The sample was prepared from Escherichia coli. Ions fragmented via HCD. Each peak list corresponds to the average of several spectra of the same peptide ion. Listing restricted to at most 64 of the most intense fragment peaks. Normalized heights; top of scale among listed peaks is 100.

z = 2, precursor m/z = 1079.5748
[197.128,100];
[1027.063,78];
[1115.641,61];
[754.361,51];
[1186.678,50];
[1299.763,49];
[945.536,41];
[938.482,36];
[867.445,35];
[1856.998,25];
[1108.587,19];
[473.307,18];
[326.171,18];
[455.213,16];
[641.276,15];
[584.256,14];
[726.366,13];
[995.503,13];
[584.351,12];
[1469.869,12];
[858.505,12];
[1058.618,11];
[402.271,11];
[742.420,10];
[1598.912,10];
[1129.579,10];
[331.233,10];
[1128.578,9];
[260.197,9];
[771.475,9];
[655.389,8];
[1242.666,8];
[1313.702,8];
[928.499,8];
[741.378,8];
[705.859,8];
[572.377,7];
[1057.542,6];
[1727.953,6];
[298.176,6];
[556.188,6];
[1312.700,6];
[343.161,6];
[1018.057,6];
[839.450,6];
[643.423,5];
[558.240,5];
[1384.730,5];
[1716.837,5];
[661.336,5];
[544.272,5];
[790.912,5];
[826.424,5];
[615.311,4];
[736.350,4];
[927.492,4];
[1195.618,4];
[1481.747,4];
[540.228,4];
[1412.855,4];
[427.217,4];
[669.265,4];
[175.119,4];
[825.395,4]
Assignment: LM(+57.02)EEEGILAGISSGAAVAAALK
Confidence: 95%
PTMs: carbamidomethylation on M2
Chemical formula: C93H160N24O32S
Bonds covered: 17 of 21
Source protein: Cysteine synthase A (cysK, P0ABK5)
Protein positions: 262-283
Species: Escherichia coli
Order not fixed by the main ion series: L1-M2, G14-A16, L21-K22
Explained peaks: 260.197 = y_2 | 331.233 = y_3 | 402.271 = y_4 | 473.307 = y_5 | 572.377 = y_6 | 771.475 = y_9 | 858.505 = y_10 | 945.536 = y_11 | 1058.618 = y_12 | 1115.641 = y_13 | 1186.678 = y_14 | 1299.763 = y_15 | 1412.855 = y_16 | 1469.869 = y_17 | 1598.912 = y_18 | 1727.953 = y_19 | 1856.998 = y_20